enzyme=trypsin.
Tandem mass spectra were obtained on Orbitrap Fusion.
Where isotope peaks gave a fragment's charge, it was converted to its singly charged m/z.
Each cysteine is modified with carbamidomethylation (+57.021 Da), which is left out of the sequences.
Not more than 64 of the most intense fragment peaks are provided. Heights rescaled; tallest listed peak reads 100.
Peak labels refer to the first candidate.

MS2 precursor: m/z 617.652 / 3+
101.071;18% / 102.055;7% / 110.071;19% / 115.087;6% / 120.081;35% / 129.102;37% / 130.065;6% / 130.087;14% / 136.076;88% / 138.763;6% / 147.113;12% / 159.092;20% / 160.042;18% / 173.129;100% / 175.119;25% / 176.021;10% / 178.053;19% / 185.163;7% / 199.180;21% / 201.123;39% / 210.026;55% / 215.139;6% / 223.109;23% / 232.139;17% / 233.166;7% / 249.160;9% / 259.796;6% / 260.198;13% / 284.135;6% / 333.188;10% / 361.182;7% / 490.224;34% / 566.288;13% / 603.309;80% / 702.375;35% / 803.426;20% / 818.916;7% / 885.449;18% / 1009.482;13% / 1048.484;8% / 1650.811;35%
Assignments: 102.055 [imm. E]; 136.076 [imm. Y]; 159.092 [imm. W]; 173.129 [a2]; 175.119 [y1]; 201.123 [b2]; 232.139 [y2]; 361.182 [y3]; 490.224 [y4]; 566.288 [b10-H2O 2+]; 603.309 [y5]; 702.375 [y6]; 803.426 [y7]; 885.449 [b8]; 1650.811 [y14]
Candidate sequences:
#1 TVSRPWGTYTVLEEGR, 99%
Formula: C82H127N23O26
Backbone bonds with an ion: 9 of 15
Neutral mass: 1849.934 Da
Order not fixed by the main ion series: T1-V2, S3-T8